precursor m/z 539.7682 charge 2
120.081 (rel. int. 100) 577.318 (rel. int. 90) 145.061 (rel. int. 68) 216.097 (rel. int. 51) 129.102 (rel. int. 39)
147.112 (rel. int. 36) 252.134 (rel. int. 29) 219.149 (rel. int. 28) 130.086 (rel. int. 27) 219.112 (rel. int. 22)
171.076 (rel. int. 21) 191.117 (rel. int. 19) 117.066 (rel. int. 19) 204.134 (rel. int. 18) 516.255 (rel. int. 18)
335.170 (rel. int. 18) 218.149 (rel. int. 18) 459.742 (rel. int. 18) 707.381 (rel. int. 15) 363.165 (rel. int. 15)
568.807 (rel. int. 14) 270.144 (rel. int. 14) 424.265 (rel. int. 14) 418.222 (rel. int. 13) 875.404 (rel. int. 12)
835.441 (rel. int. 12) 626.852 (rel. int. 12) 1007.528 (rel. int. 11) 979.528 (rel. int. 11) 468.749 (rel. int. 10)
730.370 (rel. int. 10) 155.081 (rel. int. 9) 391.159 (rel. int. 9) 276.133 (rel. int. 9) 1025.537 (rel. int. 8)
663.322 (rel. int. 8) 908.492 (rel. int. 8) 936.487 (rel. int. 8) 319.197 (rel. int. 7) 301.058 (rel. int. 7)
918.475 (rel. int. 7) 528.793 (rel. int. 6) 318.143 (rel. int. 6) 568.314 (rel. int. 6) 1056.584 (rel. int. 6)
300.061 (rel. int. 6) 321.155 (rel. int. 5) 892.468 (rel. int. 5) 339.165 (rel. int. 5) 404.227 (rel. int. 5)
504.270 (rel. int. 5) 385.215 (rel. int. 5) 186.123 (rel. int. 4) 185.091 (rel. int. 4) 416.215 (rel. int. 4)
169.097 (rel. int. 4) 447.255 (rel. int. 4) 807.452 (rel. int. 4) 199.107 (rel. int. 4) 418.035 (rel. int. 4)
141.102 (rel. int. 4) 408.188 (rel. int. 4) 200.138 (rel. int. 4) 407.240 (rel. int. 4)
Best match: RPFDFPDGK (prob. 0.95)
PTMs: none | Calculated monoisotopic mass: 1077.5243 Da | Neutral mass: 1077.522 Da
Labelled peaks:
120.081  imm. F
129.102  y1-H2O+
130.086  y1-NH3+
147.112  y1+
186.123  y2-H2O+
204.134  y2+
416.215  y4+
516.255  b4+
663.322  b5+
875.404  b7+

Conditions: Cleavage enzyme: trypsin. MS2 spectra: HCD, acquired on Q Exactive.